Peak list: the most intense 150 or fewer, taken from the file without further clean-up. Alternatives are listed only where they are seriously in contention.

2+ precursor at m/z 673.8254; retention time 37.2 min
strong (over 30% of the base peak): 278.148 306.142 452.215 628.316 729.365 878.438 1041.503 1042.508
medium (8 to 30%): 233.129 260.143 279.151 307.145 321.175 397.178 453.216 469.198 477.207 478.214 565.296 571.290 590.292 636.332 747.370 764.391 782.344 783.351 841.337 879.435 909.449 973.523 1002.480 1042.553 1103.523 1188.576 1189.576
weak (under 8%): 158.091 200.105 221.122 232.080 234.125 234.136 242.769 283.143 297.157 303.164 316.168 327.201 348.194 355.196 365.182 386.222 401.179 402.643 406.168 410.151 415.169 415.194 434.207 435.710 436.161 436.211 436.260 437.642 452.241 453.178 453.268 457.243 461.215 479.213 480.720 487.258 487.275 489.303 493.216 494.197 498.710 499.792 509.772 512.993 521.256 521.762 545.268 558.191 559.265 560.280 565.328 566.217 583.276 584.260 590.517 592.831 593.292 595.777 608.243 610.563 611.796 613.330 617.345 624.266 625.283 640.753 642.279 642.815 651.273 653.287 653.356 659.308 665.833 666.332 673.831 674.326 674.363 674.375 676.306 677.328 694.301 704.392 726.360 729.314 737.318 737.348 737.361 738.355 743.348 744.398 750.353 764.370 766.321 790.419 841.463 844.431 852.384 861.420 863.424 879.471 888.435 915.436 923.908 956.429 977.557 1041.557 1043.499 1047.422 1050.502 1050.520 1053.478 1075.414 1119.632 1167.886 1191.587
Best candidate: [+57.0215]-TFYNQAIMSSK, 70% / another sequence or form, 30%
Precursor neutral mass: 1345.636 Da
Interpreted peaks: a2+ at 278.148, a2+ iso1 at 279.151, y3-H2O+ at 303.164, b2+ at 306.142, int AIM at 316.168, y3+ at 321.175, int YNQ at 406.168, y4-H2O+ at 434.207, y4+ at 452.215, y4+ iso1 at 453.216, b3+ at 469.198, int YNQA at 477.207, y9++ at 521.256, y9++ iso1 at 521.762, y5+ at 565.296, b4-NH3+ at 566.217, y6+ at 636.332, y7-NH3+ at 747.370, y7+ at 764.391, b6+ at 782.344, y8-NH3+ at 861.420, y8+ at 878.438, y8+ iso1 at 879.435, y9+ at 1041.503, y9+ iso1 at 1042.508, y10+ at 1188.576, y10+ iso1 at 1189.576

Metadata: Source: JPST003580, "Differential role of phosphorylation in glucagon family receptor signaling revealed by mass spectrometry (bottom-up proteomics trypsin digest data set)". The sample was taken from Homo sapiens. Experimental condition: strain: FreeStyle 293-F; material: cells; treatment: vehicle (DMSO); time: 10 min. Cleaved with trypsin.